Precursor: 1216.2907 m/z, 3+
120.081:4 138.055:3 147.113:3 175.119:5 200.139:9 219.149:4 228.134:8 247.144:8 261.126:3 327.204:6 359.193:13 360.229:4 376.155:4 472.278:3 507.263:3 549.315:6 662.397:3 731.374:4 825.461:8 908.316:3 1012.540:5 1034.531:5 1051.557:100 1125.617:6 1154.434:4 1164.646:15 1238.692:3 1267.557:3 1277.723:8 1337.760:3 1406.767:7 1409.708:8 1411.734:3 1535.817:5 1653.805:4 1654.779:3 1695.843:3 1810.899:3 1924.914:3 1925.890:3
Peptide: NIVLEEGKEILVGDVGQTVEDPYATFVQMLPDK
Confidence: fairly high
Formula: C163H260N38O54S
Monoisotopic mass: 3645.8488 Da
Explained intensity: 26%
Bonds covered: 12 of 32
Peak annotations:
120.081 4 imm. F
138.055 3 ?
147.113 3 y1
175.119 5 ?
200.139 9 a2
219.149 4 ?
228.134 8 b2
247.144 8 ?
261.126 3 ?
327.204 6 b3
359.193 13 y3
360.229 4 ?
376.155 4 ?
472.278 3 y4
507.263 3 ?
549.315 6 ?
662.397 3 ?
731.374 4 y6
825.461 8 ?
908.316 3 ?
1012.540 5 b9
1034.531 5 ?
1051.557 100 ?
1125.617 6 b10
1154.434 4 ?
1164.646 15 ?
1238.692 3 b11
1267.557 3 ?
1277.723 8 ?
1337.760 3 b12
1406.767 7 ?
1409.708 8 y12
1411.734 3 ?
1535.817 5 ?
1653.805 4 y14
1654.779 3 ?
1695.843 3 ?
1810.899 3 ?
1924.914 3 ?
1925.890 3 ?
Further peaks fit a co-eluting peptide: VFIM[Oxidation]DNC[Carbamidomethyl]EELIPEYLNFIR (2+), giving y1 175.119, b2 247.144, b3 360.229, b4 507.263, y4 549.315, y5 662.397, y6 825.461, y8 1051.557, y9 1164.646, y10 1277.723, y11 1406.767, y12 1535.817, y13 1695.843, y15 1924.914

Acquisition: Species sampled: Oryctolagus cuniculus. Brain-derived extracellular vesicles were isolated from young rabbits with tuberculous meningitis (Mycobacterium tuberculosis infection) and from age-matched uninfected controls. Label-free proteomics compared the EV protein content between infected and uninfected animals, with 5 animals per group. Experimental condition: material: brain-derived extracellular vesicles. The enzyme used for digestion was trypsin. Spectrometer: Orbitrap Exploris 240.